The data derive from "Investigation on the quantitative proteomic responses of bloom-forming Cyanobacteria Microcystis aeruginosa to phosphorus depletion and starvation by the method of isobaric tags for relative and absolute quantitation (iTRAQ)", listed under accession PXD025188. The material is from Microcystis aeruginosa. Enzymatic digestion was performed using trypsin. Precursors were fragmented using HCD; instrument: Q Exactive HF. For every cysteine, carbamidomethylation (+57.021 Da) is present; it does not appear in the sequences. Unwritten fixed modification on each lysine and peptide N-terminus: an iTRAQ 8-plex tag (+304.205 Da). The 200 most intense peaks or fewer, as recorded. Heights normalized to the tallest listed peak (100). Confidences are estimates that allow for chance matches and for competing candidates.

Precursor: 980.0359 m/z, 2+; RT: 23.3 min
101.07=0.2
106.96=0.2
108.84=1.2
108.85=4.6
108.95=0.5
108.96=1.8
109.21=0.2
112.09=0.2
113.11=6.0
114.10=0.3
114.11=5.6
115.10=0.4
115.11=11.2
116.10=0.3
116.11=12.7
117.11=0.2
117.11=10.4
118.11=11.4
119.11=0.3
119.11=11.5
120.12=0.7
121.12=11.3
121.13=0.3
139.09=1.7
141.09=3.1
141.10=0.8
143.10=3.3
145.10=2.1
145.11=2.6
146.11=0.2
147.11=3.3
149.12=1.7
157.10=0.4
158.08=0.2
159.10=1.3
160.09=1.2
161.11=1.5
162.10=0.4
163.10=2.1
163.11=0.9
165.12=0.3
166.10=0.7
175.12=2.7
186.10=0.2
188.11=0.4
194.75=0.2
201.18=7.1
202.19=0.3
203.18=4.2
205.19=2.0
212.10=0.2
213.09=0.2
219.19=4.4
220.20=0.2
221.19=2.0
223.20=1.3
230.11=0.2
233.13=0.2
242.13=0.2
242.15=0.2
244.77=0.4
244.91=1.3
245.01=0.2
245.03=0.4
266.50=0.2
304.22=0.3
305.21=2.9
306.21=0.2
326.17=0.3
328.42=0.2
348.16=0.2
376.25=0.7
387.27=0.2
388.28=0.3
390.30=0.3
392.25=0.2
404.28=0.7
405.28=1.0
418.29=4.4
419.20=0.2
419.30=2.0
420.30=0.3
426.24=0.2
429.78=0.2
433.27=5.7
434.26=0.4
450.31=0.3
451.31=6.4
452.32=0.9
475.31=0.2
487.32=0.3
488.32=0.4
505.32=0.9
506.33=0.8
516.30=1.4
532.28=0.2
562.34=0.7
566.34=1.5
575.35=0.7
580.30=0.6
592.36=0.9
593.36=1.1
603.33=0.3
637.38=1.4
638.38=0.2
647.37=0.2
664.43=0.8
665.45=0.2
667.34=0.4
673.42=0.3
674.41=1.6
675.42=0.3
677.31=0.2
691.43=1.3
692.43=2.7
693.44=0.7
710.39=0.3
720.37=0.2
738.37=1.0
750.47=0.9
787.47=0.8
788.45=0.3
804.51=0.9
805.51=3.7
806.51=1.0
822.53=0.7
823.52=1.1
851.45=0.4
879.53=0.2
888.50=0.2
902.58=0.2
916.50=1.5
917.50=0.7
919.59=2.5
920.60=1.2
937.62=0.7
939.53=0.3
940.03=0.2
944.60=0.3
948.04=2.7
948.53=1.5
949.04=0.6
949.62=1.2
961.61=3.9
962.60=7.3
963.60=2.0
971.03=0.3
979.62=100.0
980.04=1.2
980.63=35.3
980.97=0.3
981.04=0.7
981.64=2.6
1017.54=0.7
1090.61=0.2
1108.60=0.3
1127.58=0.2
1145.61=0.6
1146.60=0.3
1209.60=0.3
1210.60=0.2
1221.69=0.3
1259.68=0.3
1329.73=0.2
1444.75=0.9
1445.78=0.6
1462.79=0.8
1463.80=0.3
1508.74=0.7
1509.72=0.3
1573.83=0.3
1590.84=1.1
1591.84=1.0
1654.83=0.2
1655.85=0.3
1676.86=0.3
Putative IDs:
- QM[Oxidation]SALETQLADK (90%)
Mods: oxidation on M2
Formula: C69[13C]14H143N21[15N]2O28S
Theoretical neutral mass: 1958.0604 Da
Explained intensity: 30%
Backbone bonds with an ion: 9 of 11
From protein: Chaperone protein ClpB (clpB1, B0JKF2)
Residues: 514-525
Observed mass: 1958.057 Da
Explained peaks:
m/z 116.11: tag reporter
m/z 119.11: tag reporter
m/z 118.11: tag reporter
m/z 121.12: tag reporter
m/z 115.11: tag reporter
m/z 117.11: tag reporter
m/z 451.31: y1
m/z 113.11: tag reporter
m/z 433.27: b1
m/z 114.11: tag reporter
m/z 305.21: cleaved tag
m/z 948.04: precursor-CH4SO²⁺
m/z 916.50: b6-CH4SO
m/z 566.34: y2
m/z 516.30: b2-CH4SO
m/z 637.38: y3
m/z 405.28: a1
m/z 738.37: b4
m/z 1444.75: b11-CH4SO
m/z 452.32: y1 13C
m/z 750.47: y4
m/z 120.12: tag reporter
m/z 1508.74: b11
m/z 1017.54: b7-CH4SO
m/z 1145.61: b8-CH4SO
m/z 580.30: b2
m/z 851.45: b5
m/z 667.34: b3
m/z 116.10: tag reporter
m/z 114.10: tag reporter
m/z 1221.69: y8
m/z 1209.60: b8
m/z 119.11: tag reporter
m/z 1108.60: y7
m/z 971.03: precursor-H2O²⁺
m/z 603.33: b3-CH4SO
m/z 1146.60: b8-CH4SO 13C
m/z 1090.61: y7-H2O
m/z 117.11: tag reporter
m/z 101.07: immonium Q
m/z 306.21: cleaved tag 13C
m/z 638.38: y3 13C
m/z 1210.60: b8 13C
m/z 720.37: b4-H2O